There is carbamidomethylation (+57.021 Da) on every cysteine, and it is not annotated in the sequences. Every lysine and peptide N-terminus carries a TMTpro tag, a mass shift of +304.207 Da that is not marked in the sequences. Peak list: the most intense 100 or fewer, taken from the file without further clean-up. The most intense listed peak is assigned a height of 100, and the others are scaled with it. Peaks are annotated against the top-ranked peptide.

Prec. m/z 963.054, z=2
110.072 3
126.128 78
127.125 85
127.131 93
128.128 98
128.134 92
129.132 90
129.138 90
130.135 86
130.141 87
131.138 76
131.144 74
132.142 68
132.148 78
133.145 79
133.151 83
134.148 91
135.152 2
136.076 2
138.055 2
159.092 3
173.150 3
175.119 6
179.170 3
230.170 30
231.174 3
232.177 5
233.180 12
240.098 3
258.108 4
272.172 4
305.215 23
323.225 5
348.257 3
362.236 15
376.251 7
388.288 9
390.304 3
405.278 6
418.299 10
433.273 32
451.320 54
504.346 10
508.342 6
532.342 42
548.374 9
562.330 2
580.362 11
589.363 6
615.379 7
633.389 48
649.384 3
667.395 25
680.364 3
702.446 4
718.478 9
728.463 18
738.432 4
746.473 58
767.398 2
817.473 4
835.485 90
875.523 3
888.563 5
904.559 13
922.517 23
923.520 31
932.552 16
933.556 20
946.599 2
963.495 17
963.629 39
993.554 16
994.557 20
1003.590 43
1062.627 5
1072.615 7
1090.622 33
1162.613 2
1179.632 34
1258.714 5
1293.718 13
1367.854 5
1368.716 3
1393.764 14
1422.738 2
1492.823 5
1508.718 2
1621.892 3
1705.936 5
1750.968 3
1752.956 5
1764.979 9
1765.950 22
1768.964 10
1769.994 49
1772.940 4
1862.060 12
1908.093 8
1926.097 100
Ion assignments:
reporter	126.13
reporter	127.13
reporter	127.13
reporter	128.13
reporter	128.13
reporter	129.13
reporter	129.14
reporter	130.14
reporter	130.14
reporter	131.14
reporter	131.14
reporter	132.14
reporter	132.15
reporter	133.15
reporter	133.15
reporter	134.15
reporter	135.15
W immonium	159.09
tag ion	305.22
b(1)	362.24
a(2)	405.28
b(2)	433.27
y(1)	451.32
a(3)	504.35
b(3)	532.34
y(2)	580.36
b(4)-H2O	615.38
b(4)	633.39
y(3)-H2O	649.38
y(3)	667.40
a(5)	718.48
b(5)-H2O	728.46
y(4)	738.43
b(5)	746.47
y(5)-H2O	817.47
y(5)	835.49
a(6)	904.56
y(6)	922.52
b(6)	932.55
y(7)	993.55
y(7) 13C	994.56
b(7)	1003.59
a(8)	1062.63
b(8)-H2O	1072.62
b(8)	1090.62
y(8)-NH3	1162.61
y(8)	1179.63
b(10)	1258.71
y(10)	1393.76
y(11)	1492.82
Best match: GAVTLWASPASEK
Reliability: 0.99
Runners-up: none in contention
Backbone bonds with an ion: 12 of 12
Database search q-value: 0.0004
Protein: Sorbin and SH3 domain-containing protein 1-like isoform X1 (LOC103049478, A0A9F5IKQ3)
Species: Python bivittatus
Residues whose order the peaks leave open: none

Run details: Sample from Python bivittatus. Sample details: material: heart ventricle tissue; mixed: pooled feeding timepoints (TMT multiplex). Cleavage enzyme: trypsin. Which instrument? Q Exactive HF-X. Fragments with a clear isotope pattern were recalculated as singly charged ions.